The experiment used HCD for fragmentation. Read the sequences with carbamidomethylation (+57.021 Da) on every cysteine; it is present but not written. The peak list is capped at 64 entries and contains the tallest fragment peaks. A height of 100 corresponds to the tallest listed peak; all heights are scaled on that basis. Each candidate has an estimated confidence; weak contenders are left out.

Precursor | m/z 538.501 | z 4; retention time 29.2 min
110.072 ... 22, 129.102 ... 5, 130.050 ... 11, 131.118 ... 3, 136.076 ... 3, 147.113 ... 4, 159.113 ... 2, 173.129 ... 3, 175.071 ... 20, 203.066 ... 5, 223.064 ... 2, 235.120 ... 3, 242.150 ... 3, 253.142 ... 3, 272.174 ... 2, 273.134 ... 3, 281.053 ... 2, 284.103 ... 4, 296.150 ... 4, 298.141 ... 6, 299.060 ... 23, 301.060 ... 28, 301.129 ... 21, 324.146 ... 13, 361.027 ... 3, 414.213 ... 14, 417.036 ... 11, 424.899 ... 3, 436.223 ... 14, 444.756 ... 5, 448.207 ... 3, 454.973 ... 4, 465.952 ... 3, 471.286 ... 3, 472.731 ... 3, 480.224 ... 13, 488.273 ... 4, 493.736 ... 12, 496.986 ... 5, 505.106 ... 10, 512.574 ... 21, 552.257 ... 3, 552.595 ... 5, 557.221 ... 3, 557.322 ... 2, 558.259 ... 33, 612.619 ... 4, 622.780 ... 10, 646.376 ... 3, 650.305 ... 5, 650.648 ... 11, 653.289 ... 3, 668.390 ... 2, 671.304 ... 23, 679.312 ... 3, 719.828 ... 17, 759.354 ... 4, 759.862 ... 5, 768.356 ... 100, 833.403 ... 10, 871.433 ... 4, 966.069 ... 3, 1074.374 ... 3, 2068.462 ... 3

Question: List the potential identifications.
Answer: DSLYHPPPEEDQGEERPR - very high, 99%

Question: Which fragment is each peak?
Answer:
110.072  immonium H
136.076  immonium Y
175.071  a2
203.066  b2
235.120  internal HP
272.174  y2
273.134  internal YH-28
298.141  b3-18
301.129  internal YH
414.213  internal LYH
436.223  y7^2
480.224  y12^3
493.736  y8^2
512.574  y13^3
557.322  y4
558.259  y9^2
612.619  y15^3
622.780  y10^2
650.305  y16^3
671.304  y11^2
679.312  y17^3
719.828  y12^2
759.354  y13-18^2
759.862  y13-18^2 M+1
768.356  y13^2
871.433  y7

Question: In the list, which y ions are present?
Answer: y2, y4, y7, y8, y9, y10, y11, y12, y13, y15, y16 and y17.

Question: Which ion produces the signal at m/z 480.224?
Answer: At m/z 480.224 the ion is y12^3, which denotes the last 12 residues (PPEEDQGEERPR), charge 3+.

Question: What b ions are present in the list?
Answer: b2.

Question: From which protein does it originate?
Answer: Proline-rich acidic protein 1 (PRAP1, Q96NZ9), residues 110 to 127.